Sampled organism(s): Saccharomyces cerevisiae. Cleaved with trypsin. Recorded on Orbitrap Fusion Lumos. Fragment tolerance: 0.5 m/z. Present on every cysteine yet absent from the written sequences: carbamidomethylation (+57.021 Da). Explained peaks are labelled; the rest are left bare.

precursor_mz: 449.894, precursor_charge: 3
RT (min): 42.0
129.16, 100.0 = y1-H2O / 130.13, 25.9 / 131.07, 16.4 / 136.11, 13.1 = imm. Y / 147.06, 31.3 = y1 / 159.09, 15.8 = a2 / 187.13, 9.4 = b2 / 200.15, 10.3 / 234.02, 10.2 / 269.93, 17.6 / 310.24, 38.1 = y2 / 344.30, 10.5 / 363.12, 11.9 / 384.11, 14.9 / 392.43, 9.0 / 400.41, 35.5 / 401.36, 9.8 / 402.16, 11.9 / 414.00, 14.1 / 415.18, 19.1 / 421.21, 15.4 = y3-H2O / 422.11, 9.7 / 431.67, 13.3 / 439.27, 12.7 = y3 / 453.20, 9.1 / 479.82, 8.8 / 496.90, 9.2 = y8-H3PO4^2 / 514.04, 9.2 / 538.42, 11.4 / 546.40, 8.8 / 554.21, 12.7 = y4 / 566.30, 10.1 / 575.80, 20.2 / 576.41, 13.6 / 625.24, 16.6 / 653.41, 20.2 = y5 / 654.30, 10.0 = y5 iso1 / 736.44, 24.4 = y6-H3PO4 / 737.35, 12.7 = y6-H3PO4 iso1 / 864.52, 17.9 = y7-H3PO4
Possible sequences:
  VSAKKT(+79.97)VDEYK (prob. 75%)
  VS(+79.97)AKKTVDEYK (prob. 25%)
Positional isomers that this scan does not fully resolve.
Organism: Saccharomyces cerevisiae | Precursor neutral mass: 1346.660 Da